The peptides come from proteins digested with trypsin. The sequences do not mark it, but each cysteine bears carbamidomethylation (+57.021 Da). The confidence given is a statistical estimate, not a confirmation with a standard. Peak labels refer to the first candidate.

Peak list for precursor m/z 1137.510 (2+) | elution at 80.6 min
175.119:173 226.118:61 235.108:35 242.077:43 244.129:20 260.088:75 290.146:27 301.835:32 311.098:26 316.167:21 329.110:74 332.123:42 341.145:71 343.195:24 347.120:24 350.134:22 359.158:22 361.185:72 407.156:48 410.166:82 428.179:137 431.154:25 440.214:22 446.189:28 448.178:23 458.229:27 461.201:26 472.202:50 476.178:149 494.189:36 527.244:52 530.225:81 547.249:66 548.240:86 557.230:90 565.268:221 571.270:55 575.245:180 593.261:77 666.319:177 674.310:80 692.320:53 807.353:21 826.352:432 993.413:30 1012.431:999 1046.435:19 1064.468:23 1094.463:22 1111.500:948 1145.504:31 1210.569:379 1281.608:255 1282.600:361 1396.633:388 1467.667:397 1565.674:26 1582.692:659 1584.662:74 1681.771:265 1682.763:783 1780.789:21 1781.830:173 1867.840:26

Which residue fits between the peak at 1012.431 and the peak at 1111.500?
The difference is 99.069, which corresponds to valine (V), residue mass 99.068.

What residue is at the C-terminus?
R, that is, arginine.

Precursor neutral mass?
It is 2273.005 Da, since (m/z − 1.00728) × 2 gives that value.

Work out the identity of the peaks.
175.119 [y1 +R], 290.146 [y2 +D], 361.185 [y3 +A], 565.268 [y5 +GF], 666.319 [y6 +T], 826.352 [y7 +C], 1012.431 [y8 +W], 1111.500 [y9 +V], 1210.569 [y10 +V], 1281.608 [y11 +A], 1396.633 [y12 +D], 1467.667 [y13 +A], 1582.692 [y14 +D], 1681.771 [y15 +V], 235.108 [b2 +FS], 350.134 [b3 +D], 407.156 [b4 +G], 494.189 [b5 +S], 593.261 [b6 +V], 692.320 [b7 +V], 807.353 [b8 +D], 993.413 [b10 +AD], 1064.468 [b11 +A], 548.240 [y5-NH3], 1094.463 [y9-NH3], 1565.674 [y14-NH3], 332.123 [b3-H2O], 476.178 [b5-H2O], 575.245 [b6-H2O], 674.310 [b7-H2O], 1046.435 [b11-H2O], 1145.504 [b12-H2O], 226.118 [int(GSV-H2O)], 242.077 [int(SDG-H2O)], 244.129 [int(GSV)], 260.088 [int(SDG)], 347.120 [int(WC)], 359.158 [int(DGSV)], 446.189 [int(VWC)]

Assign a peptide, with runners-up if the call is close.
  FSDGSVVDADAVVWCTGFADR, 0.99

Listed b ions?
b2, b3, b4, b5, b6, b7, b8, b10 and b11.